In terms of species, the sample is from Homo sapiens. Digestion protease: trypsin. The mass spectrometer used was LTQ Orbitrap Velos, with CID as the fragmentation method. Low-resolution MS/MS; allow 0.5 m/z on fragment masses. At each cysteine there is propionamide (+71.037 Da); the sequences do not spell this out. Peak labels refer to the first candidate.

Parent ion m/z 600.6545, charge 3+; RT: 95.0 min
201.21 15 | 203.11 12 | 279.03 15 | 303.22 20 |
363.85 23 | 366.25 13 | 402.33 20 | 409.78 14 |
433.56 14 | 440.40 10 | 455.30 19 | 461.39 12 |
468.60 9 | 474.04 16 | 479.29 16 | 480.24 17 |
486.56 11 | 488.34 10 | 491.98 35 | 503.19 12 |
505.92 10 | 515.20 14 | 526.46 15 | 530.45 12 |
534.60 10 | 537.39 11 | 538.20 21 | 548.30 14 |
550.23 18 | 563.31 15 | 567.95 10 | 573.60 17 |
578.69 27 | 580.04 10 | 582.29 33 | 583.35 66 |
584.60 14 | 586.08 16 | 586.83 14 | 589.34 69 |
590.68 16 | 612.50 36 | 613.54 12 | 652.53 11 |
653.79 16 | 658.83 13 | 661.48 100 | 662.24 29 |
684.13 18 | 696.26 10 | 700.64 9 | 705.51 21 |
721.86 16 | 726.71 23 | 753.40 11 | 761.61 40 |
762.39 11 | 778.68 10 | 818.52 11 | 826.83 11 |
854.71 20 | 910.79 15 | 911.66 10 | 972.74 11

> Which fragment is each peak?
303.22,y2+ +QR
402.33,y3+ +V
612.50,y5+ +PL
726.71,y6+ +N
854.71,y7+ +Q
491.98,y8++ +Q
661.48,y11++ +PEL
761.61,y13++ +SL
366.25,b3+ +FMS
479.29,b4+ +L
705.51,b6+ +PE
818.52,b7+ +L
409.78,b7++
474.04,b8++ +Q
538.20,b9++ +Q
613.54,y5+ isotope

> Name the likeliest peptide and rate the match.
1) FMSLPELQQNPLVQR, 99%

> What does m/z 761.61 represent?
The ion y13++ accounts for m/z 761.61: the last 13 residues (SLPELQQNPLVQR), charge 2+.

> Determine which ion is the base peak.
The annotation at m/z 661.48 is y11++, which stands for the last 11 residues (PELQQNPLVQR), charge 2+.

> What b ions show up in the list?
b3, b4, b6, b7, b8 and b9.